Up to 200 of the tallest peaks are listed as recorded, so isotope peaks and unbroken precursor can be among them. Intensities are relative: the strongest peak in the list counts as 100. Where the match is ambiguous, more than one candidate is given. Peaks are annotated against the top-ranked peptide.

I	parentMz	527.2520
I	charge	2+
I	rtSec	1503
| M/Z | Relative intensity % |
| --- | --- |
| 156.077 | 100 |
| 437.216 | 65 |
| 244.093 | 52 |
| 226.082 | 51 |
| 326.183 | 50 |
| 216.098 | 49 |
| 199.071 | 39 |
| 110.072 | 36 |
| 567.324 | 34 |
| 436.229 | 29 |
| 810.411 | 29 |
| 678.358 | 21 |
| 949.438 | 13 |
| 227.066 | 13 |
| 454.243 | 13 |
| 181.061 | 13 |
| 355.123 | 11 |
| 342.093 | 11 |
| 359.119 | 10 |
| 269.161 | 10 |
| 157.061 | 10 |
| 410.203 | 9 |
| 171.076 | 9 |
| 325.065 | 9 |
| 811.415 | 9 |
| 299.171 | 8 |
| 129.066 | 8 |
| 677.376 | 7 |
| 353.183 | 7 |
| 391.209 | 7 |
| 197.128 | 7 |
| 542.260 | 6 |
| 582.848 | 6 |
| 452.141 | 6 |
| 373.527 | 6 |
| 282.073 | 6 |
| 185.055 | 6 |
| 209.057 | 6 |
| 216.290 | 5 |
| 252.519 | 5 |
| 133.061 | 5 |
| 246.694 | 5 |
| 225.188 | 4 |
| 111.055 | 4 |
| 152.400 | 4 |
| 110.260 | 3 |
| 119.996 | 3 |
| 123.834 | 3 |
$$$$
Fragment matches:
110.072: immonium H
156.077: y(1)
216.098: a(2)
226.082: b(2)-H2O
227.066: b(2)-NH3
244.093: b(2)
269.161: y(2)
299.171: IQG internal
326.183: y(3)
342.093: b(3)-NH3
359.119: b(3)
436.229: y(4)-H2O
437.216: y(4)-NH3
454.243: y(4)
567.324: y(5)
678.358: y(6)-NH3
810.411: y(7)
811.415: y(7) M+1
Proposed sequence: NEDQIQGLH - very high, 99%
Elemental formula: C43H68N14O17
Calculated monoisotopic mass: 1052.4887 Da
Order not shown by the fragments: N1-E2

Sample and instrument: Species sampled: Homo sapiens. How were the ions fragmented? By HCD.